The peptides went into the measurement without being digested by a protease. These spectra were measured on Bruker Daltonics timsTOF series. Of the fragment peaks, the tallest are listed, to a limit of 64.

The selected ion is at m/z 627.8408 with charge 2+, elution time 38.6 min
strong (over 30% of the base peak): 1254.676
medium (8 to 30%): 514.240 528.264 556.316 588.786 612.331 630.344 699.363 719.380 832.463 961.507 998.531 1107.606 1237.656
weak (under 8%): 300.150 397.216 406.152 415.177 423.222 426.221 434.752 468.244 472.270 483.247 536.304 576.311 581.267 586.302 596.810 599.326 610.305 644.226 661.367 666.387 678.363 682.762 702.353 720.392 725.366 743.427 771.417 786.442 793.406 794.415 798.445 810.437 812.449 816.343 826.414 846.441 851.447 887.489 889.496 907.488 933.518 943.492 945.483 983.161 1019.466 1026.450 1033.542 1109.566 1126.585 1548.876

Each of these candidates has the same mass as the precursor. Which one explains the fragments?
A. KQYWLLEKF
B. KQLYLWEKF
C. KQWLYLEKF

C. Match counts for b and y ions: 7 for A, 5 for B and 10 for C.

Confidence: 99%
Annotation: 423.22 (y3), 536.30 (y4), 556.32 (b4), 576.31 (internal-WLYL), 699.36 (y5), 702.35 (b5-NH3), 719.38 (b5), 720.39 (b5+i), 812.45 (y6), 832.46 (b6), 933.52 (a7), 943.49 (b7-H2O), 961.51 (b7), 998.53 (y7), 1109.57 (y8-NH3), 1126.59 (y8), 1254.68 (precursor)